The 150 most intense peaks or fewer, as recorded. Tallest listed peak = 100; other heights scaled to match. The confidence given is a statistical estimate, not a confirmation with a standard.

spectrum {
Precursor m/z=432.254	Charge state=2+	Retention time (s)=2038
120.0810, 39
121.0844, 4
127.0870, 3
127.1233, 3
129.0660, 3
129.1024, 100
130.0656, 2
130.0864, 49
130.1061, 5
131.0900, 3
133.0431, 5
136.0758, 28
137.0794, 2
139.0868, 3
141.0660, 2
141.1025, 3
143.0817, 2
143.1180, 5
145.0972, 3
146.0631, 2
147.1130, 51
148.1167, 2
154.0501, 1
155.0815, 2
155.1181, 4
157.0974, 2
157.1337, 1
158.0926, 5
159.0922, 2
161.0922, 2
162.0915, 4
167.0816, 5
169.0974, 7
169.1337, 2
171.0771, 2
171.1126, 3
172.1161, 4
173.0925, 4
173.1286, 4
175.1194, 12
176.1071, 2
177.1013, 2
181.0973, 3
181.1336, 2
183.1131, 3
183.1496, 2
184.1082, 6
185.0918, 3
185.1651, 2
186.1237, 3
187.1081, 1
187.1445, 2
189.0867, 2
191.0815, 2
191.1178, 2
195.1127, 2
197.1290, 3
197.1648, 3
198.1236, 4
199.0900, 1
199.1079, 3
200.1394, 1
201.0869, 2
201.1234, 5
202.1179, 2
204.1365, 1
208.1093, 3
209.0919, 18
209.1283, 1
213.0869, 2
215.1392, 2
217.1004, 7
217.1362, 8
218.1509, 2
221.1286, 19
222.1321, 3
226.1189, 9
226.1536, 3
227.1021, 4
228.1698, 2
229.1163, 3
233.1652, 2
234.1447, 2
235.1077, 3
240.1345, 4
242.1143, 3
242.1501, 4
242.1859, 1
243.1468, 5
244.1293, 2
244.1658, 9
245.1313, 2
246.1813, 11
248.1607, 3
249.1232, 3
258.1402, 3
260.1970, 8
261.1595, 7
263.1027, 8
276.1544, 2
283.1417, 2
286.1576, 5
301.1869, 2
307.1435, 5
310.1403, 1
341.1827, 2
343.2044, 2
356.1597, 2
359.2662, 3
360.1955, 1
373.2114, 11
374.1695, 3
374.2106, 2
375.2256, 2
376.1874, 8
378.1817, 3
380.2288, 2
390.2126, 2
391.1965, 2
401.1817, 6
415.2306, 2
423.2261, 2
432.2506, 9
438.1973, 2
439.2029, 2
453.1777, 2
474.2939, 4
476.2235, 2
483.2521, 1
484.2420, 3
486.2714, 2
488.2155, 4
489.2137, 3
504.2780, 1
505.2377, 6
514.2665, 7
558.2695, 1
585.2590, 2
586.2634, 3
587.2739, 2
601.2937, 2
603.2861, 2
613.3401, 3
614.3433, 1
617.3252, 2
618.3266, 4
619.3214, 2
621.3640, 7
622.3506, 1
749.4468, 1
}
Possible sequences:
1. NKFDIVK (confidence 0.98)
Mods: none
Molecular formula: C40H66N10O11
Intensity explained: 43%
Cleavages seen: 6 of 6
Taxon: Treponema denticola
Order taken from the database: none
Peak annotations: 120.0810 imm F, 121.0844 imm F M+1, 129.1024 y1-H2O, 130.0864 y1-NH3, 130.1061 y1-H2O M+1, 131.0900 y1-NH3 M+1, 147.1130 y1, 148.1167 y1 M+1, 226.1189 b2-NH3, 228.1698 y2-H2O, 243.1468 b2, 246.1813 y2, 359.2662 y3, 376.1874 internal FDI, 390.2126 b3, 391.1965 internal KFD, 432.2506 precursor^2, 474.2939 y4, 488.2155 b4-NH3, 505.2377 b4, 601.2937 b5-NH3, 618.3266 b5, 621.3640 y5, 749.4468 y6

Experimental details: Sample from Treponema denticola ATCC 35405. Conditions of this sample: strain: ATCC 35405. The peptides result from digestion with trypsin. The mass spectrometer used was Q Exactive, with HCD as the fragmentation method.